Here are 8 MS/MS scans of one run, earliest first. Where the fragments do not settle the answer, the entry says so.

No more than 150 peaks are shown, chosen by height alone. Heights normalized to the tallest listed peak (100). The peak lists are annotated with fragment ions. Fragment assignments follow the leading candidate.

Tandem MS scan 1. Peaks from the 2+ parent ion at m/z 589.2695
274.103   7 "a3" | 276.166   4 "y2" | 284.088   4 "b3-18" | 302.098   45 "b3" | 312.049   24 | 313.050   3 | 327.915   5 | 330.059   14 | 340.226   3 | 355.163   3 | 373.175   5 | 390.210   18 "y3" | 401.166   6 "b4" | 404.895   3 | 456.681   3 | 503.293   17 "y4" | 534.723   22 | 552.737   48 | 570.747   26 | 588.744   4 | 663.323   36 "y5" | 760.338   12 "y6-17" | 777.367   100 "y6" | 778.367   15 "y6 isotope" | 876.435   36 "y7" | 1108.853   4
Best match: N(+0.98)GEVNC(+57.02)LNTR
Estimated confidence: confident, 99%
Alternatives: -
Elemental formula: C45H76N16O19S
Precursor error: +4.3 ppm
Explained intensity: 64%
Order not shown by the fragments: N1-E3, T9-R10

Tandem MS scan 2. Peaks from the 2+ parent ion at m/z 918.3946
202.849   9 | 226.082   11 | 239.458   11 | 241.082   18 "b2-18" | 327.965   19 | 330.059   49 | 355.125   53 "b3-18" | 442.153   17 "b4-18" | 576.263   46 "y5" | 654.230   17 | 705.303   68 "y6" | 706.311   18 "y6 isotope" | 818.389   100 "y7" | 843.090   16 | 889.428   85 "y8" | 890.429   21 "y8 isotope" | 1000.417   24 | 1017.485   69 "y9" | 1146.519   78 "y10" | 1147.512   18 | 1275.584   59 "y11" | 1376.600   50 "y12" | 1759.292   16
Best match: EENSTEEQALEDQ(+0.98)NAK
Estimated confidence: tentative, 60%
Alternatives: EENSTEEQALEDQN(+0.98)AK (tentative, 40%)
Localization is not certain.

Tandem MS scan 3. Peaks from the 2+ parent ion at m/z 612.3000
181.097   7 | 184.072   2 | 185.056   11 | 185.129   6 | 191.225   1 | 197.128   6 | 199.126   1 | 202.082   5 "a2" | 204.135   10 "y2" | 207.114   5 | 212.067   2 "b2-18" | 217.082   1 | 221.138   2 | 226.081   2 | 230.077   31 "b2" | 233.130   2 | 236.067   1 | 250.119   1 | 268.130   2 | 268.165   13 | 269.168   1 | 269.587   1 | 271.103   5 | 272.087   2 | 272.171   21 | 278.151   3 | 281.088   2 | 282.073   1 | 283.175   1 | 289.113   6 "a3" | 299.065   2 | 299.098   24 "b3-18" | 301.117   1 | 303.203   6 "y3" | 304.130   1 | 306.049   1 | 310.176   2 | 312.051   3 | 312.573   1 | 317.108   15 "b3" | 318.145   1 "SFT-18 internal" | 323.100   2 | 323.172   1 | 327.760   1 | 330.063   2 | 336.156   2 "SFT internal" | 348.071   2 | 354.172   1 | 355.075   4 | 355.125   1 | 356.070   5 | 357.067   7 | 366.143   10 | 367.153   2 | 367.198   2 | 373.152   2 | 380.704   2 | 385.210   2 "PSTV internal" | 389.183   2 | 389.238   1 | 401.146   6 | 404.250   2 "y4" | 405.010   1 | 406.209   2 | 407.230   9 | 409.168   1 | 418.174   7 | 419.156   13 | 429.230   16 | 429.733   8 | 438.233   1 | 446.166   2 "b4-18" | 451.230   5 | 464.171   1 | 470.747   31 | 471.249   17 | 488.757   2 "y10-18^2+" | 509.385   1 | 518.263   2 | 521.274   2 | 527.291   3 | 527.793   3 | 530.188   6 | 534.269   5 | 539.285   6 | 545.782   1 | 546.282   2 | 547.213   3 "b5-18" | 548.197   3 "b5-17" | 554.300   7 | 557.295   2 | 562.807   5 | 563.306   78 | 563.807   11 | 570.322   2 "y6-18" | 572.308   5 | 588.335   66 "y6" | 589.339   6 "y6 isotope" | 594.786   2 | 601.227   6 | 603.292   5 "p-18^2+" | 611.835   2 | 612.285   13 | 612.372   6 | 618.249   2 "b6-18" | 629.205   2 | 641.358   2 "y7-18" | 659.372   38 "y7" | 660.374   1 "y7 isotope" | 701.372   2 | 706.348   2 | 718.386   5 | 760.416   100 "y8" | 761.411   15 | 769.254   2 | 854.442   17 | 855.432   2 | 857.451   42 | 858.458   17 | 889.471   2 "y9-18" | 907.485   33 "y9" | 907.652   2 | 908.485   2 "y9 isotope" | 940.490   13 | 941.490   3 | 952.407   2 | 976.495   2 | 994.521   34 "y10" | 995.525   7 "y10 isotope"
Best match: NN(+0.98)SFTAPSTVGK
Estimated confidence: tentative, 55%
Alternatives: N(+0.98)NSFTAPSTVGK (tentative, 45%)
Localization is not certain.

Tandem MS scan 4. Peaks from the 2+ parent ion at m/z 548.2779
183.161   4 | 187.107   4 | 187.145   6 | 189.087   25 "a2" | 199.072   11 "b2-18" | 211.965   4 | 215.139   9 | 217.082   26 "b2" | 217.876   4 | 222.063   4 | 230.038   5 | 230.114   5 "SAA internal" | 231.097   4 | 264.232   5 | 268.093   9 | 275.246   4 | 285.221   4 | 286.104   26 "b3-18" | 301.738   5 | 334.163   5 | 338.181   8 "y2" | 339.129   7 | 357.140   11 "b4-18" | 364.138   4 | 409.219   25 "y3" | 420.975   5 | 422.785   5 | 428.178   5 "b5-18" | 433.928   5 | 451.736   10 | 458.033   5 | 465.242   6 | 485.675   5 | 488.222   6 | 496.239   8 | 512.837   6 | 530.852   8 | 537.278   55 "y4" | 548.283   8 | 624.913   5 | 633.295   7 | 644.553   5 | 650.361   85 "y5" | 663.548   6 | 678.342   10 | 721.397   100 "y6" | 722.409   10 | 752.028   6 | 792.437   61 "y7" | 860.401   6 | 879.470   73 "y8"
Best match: N(+0.98)TSAAIQAYR
Estimated confidence: confident, 99%
Alternatives: -
Elemental formula: C46H74N14O17
Precursor error: +5.1 ppm
Explained intensity: 70%
Order not shown by the fragments: N1-T2, Y9-R10

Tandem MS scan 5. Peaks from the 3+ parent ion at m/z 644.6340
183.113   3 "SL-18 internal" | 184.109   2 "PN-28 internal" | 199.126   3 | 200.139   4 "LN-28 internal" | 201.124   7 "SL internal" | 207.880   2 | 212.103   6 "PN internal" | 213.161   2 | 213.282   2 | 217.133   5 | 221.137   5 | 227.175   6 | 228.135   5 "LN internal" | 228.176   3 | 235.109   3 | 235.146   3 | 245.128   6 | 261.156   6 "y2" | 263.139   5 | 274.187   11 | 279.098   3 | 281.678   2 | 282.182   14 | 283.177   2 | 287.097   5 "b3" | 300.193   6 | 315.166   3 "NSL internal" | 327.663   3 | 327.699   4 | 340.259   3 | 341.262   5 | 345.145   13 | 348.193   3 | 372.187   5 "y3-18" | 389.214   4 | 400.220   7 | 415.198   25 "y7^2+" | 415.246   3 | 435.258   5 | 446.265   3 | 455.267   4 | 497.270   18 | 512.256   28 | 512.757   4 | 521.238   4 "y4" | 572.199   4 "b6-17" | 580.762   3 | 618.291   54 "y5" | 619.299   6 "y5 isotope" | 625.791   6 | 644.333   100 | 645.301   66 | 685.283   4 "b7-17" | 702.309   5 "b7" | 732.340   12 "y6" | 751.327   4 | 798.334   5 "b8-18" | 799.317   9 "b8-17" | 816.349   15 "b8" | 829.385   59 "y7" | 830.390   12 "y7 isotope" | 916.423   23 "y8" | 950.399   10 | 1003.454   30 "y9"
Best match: N(+0.98)GNTNSLNLSSPNPMENK
Estimated confidence: leaning, 70%
Alternatives: NGN(+0.98)TNSLNLSSPNPMENK (doubtful, 20%)
Localization is not certain.

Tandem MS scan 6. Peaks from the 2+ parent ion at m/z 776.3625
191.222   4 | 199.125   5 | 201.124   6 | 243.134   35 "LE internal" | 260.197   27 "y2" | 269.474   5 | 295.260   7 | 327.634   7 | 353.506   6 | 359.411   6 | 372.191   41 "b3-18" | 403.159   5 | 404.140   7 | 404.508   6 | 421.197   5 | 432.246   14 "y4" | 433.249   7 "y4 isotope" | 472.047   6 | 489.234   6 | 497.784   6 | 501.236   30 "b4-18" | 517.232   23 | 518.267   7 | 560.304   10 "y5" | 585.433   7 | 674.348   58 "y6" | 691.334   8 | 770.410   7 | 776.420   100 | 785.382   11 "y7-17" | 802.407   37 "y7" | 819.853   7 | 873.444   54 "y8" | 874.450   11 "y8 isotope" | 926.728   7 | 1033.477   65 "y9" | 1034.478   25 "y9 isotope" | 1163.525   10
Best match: Q(+0.98)FLEC(+57.02)AQNQGDIK
Estimated confidence: fairly confident, 90%
Alternatives: -
Elemental formula: C65H102N18O24S
Precursor error: +4.5 ppm
Explained intensity: 62%
Order not shown by the fragments: Q1-E4, G10-D11, I12-K13

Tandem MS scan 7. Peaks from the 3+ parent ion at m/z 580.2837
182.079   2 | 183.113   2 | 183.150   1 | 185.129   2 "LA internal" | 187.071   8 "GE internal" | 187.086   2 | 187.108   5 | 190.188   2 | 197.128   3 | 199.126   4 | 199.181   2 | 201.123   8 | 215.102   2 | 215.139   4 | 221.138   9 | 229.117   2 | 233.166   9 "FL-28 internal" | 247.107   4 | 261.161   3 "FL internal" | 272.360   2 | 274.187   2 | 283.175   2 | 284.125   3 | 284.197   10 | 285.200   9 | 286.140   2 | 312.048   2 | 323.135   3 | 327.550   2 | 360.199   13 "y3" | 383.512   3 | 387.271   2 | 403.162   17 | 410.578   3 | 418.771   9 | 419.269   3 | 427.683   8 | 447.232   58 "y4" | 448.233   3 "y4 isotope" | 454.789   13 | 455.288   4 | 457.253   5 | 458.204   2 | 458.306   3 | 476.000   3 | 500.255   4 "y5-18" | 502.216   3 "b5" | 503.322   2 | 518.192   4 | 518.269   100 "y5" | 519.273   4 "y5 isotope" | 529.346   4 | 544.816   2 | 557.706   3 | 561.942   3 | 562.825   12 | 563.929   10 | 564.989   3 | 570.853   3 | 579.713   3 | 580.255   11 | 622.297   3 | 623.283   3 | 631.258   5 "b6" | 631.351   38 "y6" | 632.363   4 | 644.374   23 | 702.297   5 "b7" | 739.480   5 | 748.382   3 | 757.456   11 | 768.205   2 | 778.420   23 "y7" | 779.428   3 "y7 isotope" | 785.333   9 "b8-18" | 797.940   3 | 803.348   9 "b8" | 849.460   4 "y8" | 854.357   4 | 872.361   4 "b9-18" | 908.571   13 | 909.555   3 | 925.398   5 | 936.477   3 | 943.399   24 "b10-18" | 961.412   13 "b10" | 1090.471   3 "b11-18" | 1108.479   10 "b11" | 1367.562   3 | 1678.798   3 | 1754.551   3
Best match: N(+0.98)SGELEATSAFLASGQR
Estimated confidence: confident, 99%
Alternatives: -
Elemental formula: C72H115N21O29
Precursor error: +7.1 ppm
Explained intensity: 53%
Order not shown by the fragments: N1-L5, G15-R17

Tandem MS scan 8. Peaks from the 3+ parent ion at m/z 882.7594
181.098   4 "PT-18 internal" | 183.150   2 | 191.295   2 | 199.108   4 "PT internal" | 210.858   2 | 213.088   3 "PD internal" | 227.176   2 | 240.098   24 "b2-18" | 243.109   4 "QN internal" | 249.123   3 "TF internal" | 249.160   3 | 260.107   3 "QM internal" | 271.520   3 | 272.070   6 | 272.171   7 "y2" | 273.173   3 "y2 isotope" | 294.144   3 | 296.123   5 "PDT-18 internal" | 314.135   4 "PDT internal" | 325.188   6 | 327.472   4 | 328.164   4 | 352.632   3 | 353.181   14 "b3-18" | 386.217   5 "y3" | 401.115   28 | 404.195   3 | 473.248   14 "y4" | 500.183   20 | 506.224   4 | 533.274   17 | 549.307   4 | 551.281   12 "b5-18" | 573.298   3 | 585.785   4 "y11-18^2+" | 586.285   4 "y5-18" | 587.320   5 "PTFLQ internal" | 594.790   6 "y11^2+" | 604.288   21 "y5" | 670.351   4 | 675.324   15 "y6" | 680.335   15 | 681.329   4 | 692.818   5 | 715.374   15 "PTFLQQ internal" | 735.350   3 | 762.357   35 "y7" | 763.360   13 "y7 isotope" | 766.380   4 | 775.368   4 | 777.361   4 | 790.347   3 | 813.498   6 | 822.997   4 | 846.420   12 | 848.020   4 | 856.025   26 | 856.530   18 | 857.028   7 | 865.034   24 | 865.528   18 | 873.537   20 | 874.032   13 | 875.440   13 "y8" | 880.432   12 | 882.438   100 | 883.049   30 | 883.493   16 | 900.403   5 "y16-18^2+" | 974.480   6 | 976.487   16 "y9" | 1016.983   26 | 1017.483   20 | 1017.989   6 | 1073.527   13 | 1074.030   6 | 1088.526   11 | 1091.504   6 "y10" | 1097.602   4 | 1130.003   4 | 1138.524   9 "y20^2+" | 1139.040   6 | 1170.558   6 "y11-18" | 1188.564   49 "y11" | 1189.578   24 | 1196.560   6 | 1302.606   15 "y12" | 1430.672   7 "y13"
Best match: Q(+0.98)QLPTFLQQMQNPDTLSAMSNPR
Estimated confidence: doubtful, 25%
Alternatives: QQLPTFLQ(+0.98)QMQNPDTLSAMSNPR (doubtful, 25%); QQLPTFLQQMQNPDTLSAMSNPR as its M+1 isotope (doubtful, 20%); QQLPTFLQQ(+0.98)MQNPDTLSAMSNPR (doubtful, 20%)

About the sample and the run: Origin (species): Homo sapiens. The sample: run type: fraction series; material: cell lysate tryptic digest; method: 2D SCX-RP UHPLC-MS/MS, long gradients; fraction: SCX 5 mM salt step. The proteins were cleaved with trypsin. The method of fragmentation was HCD.